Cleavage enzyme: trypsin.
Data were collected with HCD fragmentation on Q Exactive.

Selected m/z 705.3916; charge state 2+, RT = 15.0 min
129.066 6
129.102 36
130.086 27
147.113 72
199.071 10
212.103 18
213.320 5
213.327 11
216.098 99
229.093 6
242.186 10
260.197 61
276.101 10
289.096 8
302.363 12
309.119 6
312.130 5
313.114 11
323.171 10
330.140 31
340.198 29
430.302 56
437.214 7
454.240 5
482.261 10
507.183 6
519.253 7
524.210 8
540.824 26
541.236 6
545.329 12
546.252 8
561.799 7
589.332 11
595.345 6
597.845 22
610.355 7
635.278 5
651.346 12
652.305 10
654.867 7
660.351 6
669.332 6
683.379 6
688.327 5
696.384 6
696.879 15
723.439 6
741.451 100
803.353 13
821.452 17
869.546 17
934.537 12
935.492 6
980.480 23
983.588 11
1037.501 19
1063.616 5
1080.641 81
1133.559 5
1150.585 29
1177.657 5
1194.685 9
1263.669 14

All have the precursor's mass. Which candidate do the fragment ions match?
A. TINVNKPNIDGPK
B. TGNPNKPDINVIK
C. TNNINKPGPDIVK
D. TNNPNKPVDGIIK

The answer is D.

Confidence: confident, 99%
Peaks accounted for:
ion	m/z
y7	741.451
b2	216.098
y10	1080.641
y1	147.113
y2	260.197
y4	430.302
y1-H2O	129.102
b3	330.140
b11	1150.585
PNK internal	340.198
y1-NH3	130.086
y10²⁺	540.824
b9	980.480
y11²⁺	597.845
b10	1037.501
NP internal	212.103
y8	869.546
precursor-NH3²⁺	696.879
b12	1263.669
y5	545.329
PNKPVD internal	651.346
b3-NH3	313.114
y11-NH3²⁺	589.332
y9	983.588
y2-H2O	242.186
b6-NH3	652.305
PVDGI internal	482.261
b2-NH3	199.071
y11	1194.685
b5-NH3	524.210
y12²⁺	654.867
b10²⁺	519.253
b5	541.236
PVDGII internal	595.345
precursor-H2O²⁺	696.384
NN internal	229.093
y7-H2O	723.439
b6	669.332
NPNK internal	454.240
b11-NH3	1133.559
y10-NH3	1063.616
b3-H2O	312.130
y11-NH3	1177.657